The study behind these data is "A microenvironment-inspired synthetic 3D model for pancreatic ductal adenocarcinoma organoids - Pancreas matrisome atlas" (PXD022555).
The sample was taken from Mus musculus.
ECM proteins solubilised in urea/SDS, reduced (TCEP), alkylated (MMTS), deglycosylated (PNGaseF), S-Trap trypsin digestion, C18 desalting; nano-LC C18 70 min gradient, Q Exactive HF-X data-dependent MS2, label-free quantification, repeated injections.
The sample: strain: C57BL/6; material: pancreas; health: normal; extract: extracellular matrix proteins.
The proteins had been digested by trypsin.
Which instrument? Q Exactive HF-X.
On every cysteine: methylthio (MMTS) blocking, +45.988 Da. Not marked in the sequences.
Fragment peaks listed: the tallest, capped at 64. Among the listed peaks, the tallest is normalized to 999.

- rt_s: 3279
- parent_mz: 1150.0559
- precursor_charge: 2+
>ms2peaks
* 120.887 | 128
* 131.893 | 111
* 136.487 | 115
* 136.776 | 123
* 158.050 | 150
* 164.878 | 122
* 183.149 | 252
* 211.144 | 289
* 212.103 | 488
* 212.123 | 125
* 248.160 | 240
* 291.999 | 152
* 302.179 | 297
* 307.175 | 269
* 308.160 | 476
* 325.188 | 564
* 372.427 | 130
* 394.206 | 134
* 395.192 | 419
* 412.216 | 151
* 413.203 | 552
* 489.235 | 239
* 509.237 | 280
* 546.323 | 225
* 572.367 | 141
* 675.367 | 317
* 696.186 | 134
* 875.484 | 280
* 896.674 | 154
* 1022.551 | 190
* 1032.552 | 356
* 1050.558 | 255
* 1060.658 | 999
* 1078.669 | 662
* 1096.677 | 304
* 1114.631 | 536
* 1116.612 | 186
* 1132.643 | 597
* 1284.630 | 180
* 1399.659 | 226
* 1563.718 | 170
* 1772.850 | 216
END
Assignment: NPLSDPLYDCIFTVEGAGLTK (very high)
Elemental formula: C102H159N23O33S2 | Source protein: Protein-glutamine gamma-glutamyltransferase 2 (Tgm2, P21981) | Residues: 610-630 | Species: Mus musculus | Observed mass: 2298.097 Da
Peaks accounted for: b2 (212.10), y2 (248.16), b3-18 (307.18), b3-17 (308.16), b3 (325.19), b4-18 (394.21), b4-17 (395.19), b4 (412.22), int PLSD (413.20), int DPLY (489.24), b5-18 (509.24), y6 (546.32), y7 (675.37), y9 (875.48), y10 (1022.55), y12 (1284.63), y13 (1399.66), y16 (1772.85)